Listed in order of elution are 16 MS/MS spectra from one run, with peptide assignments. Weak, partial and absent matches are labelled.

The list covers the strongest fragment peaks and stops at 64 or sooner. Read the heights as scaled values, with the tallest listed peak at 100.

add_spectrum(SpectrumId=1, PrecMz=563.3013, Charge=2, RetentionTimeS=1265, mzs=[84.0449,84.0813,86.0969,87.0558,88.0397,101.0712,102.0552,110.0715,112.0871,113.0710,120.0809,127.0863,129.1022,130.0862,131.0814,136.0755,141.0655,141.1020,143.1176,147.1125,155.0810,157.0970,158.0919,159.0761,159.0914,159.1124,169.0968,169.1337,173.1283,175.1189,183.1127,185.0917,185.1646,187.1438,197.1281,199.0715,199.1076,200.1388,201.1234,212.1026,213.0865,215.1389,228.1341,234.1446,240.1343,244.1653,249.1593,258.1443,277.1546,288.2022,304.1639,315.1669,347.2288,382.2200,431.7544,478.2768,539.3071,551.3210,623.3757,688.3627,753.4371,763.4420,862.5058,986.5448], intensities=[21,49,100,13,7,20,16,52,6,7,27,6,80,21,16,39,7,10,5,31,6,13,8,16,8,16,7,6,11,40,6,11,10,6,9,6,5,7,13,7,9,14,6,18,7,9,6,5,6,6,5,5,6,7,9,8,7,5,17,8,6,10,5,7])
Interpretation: no reliable match

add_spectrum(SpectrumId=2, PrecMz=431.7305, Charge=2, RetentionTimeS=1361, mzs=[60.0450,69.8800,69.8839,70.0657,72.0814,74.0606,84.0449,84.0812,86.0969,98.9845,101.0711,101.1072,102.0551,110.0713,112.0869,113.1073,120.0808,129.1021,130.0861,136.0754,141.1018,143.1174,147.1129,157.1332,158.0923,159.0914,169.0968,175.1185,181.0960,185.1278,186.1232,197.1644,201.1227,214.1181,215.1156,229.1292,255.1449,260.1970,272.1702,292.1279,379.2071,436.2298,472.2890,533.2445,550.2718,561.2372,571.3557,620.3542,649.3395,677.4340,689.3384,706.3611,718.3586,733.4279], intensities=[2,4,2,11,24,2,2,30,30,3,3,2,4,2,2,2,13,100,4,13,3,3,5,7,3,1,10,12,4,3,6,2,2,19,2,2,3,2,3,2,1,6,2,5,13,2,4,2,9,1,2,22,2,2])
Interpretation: [+57.0215]-VGVNGFGR, 85%
Chemical formula: C37H59N13O11
Matched intensity: 57%
Residues the ladder does not order: F6-G7
Annotation:
72.08,imm. V
112.09,imm. R-NH3
120.08,imm. F
129.10,a1
158.09,y1-NH3
175.12,y1
186.12,a2
214.12,b2
215.12,y2-NH3
379.21,y3
436.23,y4
533.24,y5-NH3
550.27,y5
649.34,y6
689.34,y7-NH3
706.36,y7

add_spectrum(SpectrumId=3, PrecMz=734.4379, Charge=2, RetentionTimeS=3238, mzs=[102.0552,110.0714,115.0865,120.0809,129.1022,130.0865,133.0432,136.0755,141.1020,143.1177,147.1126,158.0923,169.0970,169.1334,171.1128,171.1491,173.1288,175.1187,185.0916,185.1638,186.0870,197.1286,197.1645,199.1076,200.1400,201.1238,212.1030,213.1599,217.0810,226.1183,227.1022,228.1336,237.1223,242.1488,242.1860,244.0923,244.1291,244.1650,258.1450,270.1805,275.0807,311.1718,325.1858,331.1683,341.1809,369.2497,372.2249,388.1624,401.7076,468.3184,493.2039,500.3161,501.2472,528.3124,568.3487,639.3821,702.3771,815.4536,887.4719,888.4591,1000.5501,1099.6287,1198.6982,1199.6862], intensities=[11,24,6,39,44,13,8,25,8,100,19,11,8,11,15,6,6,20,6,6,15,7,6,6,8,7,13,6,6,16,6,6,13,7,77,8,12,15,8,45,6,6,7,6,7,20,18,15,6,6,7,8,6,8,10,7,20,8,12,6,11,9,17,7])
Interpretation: [+57.0215]-LVVVLC[+57.0215]NLKPQK, 85%
Chemical formula: C66H118N18O17S
Matched intensity: 54%
Residues the ladder does not order: C6-L8, P10-Q11
Annotation:
129.10,y1-H2O
130.09,y1-NH3
133.04,imm. C(cam)
143.12,a1
147.11,y1
171.11,b1
185.16,internal-VL-CO
200.14,internal-NL-CO
213.16,internal-VL
226.12,internal-PQ
228.13,internal-NL
242.19,a2
258.15,y2-NH3
270.18,b2
275.08,internal-C[+57.0215]N
369.25,b3
372.22,y3
388.16,internal-LC[+57.0215]N
468.32,b4
500.32,y4
501.25,internal-LC[+57.0215]NL
887.47,y7
1099.63,y9
1198.70,y10

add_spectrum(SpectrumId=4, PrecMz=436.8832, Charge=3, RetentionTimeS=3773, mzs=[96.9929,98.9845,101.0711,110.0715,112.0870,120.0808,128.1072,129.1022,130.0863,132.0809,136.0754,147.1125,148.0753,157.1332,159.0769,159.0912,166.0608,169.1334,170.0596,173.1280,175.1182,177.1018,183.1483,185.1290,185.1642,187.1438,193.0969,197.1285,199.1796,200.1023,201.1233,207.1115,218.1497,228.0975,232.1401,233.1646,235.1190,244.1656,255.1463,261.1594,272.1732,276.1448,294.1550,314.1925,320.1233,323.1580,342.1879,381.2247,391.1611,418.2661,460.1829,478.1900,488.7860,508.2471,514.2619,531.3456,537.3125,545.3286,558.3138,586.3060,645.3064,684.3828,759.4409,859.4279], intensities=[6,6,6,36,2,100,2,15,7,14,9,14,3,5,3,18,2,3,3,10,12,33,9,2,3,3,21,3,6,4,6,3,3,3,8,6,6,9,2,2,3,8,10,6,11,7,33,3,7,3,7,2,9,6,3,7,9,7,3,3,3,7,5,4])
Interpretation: [+57.0215]-FDASFFGVHPK, 70%
Annotation:
110.07,imm. H
120.08,imm. F
129.10,y1-H2O
130.09,y1-NH3
147.11,y1
159.08,internal-AS
177.10,a1
235.12,internal-HP
244.17,y2
294.16,internal-GVH
320.12,b2
381.22,y3
391.16,b3
460.18,b4-H2O
478.19,b4
537.31,y5
684.38,y6

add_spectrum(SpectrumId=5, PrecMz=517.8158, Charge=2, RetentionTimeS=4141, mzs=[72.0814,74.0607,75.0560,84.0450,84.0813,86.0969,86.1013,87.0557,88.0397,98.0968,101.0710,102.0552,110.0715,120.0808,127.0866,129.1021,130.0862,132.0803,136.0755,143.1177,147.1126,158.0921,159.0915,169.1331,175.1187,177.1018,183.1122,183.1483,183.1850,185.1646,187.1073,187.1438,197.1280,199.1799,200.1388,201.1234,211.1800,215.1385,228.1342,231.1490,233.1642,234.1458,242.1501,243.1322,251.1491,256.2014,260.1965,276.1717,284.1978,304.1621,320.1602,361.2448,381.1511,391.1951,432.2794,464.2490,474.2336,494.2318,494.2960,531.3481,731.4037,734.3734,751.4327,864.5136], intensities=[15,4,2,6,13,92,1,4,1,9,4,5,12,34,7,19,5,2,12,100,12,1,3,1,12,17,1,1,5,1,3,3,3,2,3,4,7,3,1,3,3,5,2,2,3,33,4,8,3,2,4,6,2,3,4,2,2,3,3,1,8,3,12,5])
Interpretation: [+57.0215]-LLGYVATLK, 75%
Annotation:
72.08,imm. V
74.06,imm. T
84.08,imm. K-NH3
86.10,imm. L/I
129.10,y1-H2O
130.09,y1-NH3
136.08,imm. Y
143.12,a1
147.11,y1
187.14,internal-TL-CO
197.13,internal-TL-H2O
215.14,internal-TL
256.20,a2
260.20,y2
284.20,b2
320.16,internal-GYV
361.24,y3
391.20,internal-GYVA
432.28,y4
531.35,y5
751.43,y7
864.51,y8

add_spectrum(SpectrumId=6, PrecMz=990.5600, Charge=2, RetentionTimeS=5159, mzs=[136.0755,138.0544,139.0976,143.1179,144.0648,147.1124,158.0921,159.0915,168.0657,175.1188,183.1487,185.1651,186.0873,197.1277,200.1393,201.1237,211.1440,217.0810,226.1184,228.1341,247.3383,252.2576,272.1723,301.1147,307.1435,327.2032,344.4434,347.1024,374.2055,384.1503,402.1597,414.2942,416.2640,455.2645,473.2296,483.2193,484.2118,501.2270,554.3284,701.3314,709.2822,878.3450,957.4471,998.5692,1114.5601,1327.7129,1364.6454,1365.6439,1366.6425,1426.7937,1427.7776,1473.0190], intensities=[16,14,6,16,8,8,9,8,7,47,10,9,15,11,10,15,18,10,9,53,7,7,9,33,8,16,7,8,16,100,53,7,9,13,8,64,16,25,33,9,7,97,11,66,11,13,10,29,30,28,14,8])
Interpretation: [+57.0215]-LGVQVVITDPEKLDQIR, 70%
Annotation:
143.12,a1
158.09,y1-NH3
175.12,y1
200.14,a2
228.13,b2
327.20,b3
416.26,y3
455.26,b4
554.33,b5
998.57,y8
1327.71,y11
1426.79,y12

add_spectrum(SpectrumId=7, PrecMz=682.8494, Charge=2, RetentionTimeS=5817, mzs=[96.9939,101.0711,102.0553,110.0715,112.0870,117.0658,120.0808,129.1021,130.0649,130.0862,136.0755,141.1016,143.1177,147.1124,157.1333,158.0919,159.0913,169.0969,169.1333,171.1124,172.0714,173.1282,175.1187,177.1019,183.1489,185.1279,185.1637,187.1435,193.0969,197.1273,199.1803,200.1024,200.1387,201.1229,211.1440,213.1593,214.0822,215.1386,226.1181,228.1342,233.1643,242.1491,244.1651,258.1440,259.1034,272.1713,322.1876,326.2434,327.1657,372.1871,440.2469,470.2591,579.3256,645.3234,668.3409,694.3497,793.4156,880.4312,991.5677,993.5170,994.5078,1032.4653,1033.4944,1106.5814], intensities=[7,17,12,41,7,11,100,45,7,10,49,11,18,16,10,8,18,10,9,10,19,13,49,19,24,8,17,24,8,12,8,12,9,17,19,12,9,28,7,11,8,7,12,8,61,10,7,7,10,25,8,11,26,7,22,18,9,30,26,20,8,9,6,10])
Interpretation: [+57.0215]-SNLLWDTGVFR, 65%
Annotation:
112.09,imm. R-NH3
117.07,a1
120.08,imm. F
158.09,y1-NH3
159.09,imm. W
175.12,y1
258.14,internal-TGV
259.10,b2
322.19,y2
372.19,b3
579.33,y5
694.35,y6
880.43,y7
993.52,y8

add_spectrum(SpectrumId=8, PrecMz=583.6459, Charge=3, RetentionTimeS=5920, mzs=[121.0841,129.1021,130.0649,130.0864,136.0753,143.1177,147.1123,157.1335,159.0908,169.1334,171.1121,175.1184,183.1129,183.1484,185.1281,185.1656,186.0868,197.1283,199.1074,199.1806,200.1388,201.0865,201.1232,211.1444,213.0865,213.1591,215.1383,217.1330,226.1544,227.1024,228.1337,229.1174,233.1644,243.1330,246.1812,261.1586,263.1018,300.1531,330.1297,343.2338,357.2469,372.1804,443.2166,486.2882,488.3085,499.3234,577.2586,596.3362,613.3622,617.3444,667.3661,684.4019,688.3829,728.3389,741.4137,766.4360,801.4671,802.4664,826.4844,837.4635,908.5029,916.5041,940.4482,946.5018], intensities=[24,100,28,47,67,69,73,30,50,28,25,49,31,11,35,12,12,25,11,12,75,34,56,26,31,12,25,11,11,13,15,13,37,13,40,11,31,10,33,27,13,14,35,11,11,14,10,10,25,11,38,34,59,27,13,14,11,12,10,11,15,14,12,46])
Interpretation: [+57.0215]-C[+57.0215]PSIAAAIAAVNALHGR, 30%
Annotation:
175.12,y1
667.37,y6
728.34,b7
766.44,y7
837.46,y8
908.50,y9

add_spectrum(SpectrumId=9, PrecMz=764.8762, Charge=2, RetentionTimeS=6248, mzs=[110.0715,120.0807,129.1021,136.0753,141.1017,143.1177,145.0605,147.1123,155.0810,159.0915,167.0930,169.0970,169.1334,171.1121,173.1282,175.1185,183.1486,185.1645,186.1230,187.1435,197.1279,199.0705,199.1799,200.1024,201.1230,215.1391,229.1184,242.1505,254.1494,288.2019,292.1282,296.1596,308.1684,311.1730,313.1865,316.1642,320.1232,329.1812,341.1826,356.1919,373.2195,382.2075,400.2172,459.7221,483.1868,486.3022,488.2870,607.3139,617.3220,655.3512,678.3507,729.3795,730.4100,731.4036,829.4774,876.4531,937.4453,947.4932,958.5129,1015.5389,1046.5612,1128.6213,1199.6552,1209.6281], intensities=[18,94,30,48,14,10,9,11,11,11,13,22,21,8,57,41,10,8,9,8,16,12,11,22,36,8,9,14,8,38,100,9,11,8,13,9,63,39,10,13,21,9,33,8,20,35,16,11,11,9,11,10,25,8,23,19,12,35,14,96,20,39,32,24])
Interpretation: [+57.0215]-DFYVAFQDLPTR, 65%
Annotation:
120.08,imm. F
136.08,imm. Y
145.06,a1
175.12,y1
292.13,a2
320.12,b2
356.19,y3-NH3
373.22,y3
483.19,b3
486.30,y4
876.45,y7
947.49,y8
1046.56,y9
1209.63,y10

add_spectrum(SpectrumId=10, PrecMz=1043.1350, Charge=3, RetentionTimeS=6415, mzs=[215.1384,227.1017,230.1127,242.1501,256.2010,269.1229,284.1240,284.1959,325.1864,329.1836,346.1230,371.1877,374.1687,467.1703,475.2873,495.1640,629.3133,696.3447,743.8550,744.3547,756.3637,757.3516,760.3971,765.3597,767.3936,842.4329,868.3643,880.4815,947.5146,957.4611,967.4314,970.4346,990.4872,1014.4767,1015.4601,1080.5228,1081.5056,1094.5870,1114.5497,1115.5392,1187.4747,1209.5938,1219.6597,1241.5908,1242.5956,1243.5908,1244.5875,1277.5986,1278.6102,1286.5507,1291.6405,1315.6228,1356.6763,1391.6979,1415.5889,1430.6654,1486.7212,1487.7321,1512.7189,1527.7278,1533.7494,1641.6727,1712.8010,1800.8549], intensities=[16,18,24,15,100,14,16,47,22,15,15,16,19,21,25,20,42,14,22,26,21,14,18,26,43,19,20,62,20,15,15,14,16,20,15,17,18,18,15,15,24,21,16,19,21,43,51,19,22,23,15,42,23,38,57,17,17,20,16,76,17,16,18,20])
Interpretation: C[+39.9949]VDHPYLFDGVEPEPFEVGDHLTEASGK, 35%
Annotation:
467.17,a4
495.16,b4
743.86,y14^2+
744.35,y14^2+ iso1
842.43,y8
868.36,b7
957.46,y9
990.49,y19-H2O^2+
1014.48,y10
1187.47,b10
1242.60,y12
1286.55,b11
1415.59,b12
1486.72,y14
1487.73,y14 iso1
1641.67,b14
1712.80,y16

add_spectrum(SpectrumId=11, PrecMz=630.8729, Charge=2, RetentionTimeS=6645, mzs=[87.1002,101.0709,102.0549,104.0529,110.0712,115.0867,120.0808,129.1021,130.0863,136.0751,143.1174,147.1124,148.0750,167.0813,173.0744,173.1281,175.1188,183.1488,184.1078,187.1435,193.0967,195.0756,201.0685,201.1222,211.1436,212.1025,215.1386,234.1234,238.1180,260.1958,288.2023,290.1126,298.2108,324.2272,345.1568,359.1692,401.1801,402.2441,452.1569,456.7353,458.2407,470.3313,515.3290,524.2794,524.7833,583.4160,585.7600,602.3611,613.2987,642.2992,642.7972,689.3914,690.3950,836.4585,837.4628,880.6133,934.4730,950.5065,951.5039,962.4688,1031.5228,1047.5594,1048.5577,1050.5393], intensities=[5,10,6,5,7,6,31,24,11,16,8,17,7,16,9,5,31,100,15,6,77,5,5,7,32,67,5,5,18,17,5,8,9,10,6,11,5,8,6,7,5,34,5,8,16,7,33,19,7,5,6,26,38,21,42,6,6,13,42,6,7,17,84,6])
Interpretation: [+57.0215]-YC[+57.0215]ALLLPLLK, 75%
Annotation:
129.10,y1-H2O
130.09,y1-NH3
136.08,imm. Y
147.11,y1
193.10,a1
260.20,y2
452.16,b3
470.33,y4
583.42,y5
880.61,y8

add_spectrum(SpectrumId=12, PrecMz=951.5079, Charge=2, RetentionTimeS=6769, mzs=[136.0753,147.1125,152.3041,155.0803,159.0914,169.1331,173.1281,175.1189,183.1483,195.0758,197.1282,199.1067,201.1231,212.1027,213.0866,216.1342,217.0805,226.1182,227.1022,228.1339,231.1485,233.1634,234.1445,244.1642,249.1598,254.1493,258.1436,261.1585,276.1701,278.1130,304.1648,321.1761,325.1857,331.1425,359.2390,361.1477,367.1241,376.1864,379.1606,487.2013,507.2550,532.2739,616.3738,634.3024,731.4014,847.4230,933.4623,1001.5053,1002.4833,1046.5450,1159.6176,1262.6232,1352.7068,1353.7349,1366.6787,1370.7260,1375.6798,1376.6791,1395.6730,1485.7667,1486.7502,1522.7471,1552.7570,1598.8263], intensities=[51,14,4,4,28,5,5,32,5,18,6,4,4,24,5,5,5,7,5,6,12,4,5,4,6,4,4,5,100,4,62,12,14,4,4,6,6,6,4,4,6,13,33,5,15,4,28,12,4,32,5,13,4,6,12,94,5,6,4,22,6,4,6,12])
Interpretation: [+57.0215]-VFLDPNILSDDGTVALR, 70%
Annotation:
173.13,internal-LS-CO
175.12,y1
201.12,internal-LS
212.10,internal-PN
213.09,internal-DP
228.13,internal-NI
233.16,internal-FL-CO
258.14,internal-GTV
261.16,internal-FL
276.17,a2
304.16,b2
325.19,internal-PNI
359.24,y3
376.19,internal-FLD
532.27,b4
616.37,y6
731.40,y7
933.46,y9
1046.55,y10
1159.62,y11
1352.71,y13-H2O
1370.73,y13
1485.77,y14
1598.83,y15

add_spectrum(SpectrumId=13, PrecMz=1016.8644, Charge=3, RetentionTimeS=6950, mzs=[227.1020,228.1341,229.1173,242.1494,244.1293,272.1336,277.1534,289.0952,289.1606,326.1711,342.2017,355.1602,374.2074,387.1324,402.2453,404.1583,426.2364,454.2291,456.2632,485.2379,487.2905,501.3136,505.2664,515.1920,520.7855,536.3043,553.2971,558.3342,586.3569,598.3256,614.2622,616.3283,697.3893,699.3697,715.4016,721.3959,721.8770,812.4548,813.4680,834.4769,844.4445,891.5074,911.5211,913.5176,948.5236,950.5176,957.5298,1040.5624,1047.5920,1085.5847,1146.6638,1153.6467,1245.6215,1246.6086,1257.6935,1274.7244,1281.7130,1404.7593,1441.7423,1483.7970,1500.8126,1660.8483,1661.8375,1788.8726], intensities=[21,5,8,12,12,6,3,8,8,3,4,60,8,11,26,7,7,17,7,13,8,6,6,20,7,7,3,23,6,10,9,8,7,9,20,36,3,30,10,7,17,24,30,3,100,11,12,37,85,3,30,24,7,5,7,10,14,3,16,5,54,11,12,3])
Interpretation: none found

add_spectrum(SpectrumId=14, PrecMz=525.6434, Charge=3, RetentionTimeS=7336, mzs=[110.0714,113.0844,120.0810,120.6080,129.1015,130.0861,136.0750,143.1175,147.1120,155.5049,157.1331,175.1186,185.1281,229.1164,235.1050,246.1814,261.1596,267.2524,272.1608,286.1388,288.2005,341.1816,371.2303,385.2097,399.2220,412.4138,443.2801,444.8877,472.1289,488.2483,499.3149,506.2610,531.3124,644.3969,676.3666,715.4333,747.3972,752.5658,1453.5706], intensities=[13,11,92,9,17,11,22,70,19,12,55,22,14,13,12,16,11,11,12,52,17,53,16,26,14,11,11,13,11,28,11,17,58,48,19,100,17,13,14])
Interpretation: [+57.0215]-LTSFIGAIAIGDLVK, 75%
Annotation:
120.08,imm. F
129.10,y1-H2O
130.09,y1-NH3
143.12,a1
147.11,y1
157.13,internal-AI-CO
185.13,internal-AI
229.12,internal-DL
235.11,internal-SF
246.18,y2
261.16,internal-FI
272.16,b2
286.14,internal-IGD
341.18,b3-H2O
385.21,internal-GDLV
399.22,internal-IGDL
488.25,b4-H2O
506.26,b4
531.31,y5
644.40,y6
676.37,b6
715.43,y7
747.40,b7

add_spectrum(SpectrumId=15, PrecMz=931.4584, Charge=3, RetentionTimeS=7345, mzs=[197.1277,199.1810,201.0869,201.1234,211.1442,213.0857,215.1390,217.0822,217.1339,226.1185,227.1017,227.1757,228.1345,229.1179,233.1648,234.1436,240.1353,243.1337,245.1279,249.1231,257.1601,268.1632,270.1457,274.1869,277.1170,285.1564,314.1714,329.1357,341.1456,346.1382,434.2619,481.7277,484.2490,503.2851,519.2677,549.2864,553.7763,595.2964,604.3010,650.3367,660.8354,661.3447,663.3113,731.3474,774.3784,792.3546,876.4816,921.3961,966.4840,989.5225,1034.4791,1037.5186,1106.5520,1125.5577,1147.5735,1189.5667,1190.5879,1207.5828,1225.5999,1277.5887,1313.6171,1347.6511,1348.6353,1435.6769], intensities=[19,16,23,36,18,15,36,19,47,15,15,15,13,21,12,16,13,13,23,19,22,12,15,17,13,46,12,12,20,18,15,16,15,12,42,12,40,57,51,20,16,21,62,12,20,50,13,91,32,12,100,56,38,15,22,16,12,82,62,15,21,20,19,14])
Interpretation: NILKM[+15.9949]AEDEAETIGNLIEEC[+57.0215]GGLEK, 90%
Chemical formula: C116H194N30O45S2
Matched intensity: 23%
Residues the ladder does not order: N1-I2, L3-N15, G21-K25
Annotation:
228.13,b2
285.16,internal-IGN
503.29,y5
663.31,y6
792.35,y7
921.40,y8
1034.48,y9
1147.57,y10

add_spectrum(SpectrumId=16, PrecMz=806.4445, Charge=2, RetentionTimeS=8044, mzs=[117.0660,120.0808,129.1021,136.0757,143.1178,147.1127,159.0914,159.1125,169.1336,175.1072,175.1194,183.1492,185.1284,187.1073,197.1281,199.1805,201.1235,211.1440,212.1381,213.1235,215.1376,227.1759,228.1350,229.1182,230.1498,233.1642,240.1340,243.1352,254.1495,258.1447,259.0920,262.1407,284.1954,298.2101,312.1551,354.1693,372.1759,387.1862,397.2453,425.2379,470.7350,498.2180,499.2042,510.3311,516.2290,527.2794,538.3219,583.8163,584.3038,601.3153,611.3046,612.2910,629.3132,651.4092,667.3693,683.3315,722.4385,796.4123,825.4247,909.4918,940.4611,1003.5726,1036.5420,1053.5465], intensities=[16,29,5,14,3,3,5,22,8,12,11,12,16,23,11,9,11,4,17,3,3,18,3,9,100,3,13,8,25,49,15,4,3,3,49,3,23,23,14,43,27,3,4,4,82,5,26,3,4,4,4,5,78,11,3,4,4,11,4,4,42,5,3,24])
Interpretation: [+57.0215]-SLEELPVDIILASVG, 75%
Annotation:
117.07,a1
159.11,internal-SV-CO
169.13,internal-PV-CO
175.11,y2
183.15,internal-LP-CO
185.13,internal-LA
187.11,internal-SV
197.13,internal-PV
199.18,internal-II-CO
201.12,internal-DI-CO
211.14,internal-LP
215.14,internal-LE-CO
227.18,internal-II
229.12,internal-DI
230.15,a2
240.13,b2-H2O
243.14,internal-LE
258.14,b2
259.09,internal-EE
262.14,y3
298.21,internal-ILA
312.16,internal-PVD
372.18,internal-LEE
387.19,b3
425.24,internal-LPVD
498.22,b4-H2O
516.23,b4
538.32,internal-PVDII
601.32,a5
611.30,b5-H2O
629.31,b5
651.41,internal-PVDIIL
940.46,b8
1053.55,b9

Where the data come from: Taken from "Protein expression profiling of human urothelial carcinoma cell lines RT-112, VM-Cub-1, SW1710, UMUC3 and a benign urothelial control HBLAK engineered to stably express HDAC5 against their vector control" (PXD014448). Taxonomy: Homo sapiens. Cells lysed in urea/thiourea/CHAPS buffer, proteins stacked in acrylamide gel, in-gel trypsin digestion; label-free LC-MS on Ultimate 3000 RSLC with 2 h gradient and Q Exactive Plus, data-dependent top10; MaxQuant LFQ. Conditions of this sample: strain: UM-UC-3; material: cultured cells; genotype: empty vector control; health: urothelial carcinoma; medium: DMEM GlutaMAX with 10% fetal calf serum. Peptides were generated by digestion with trypsin. The technique used to fragment the peptides was HCD.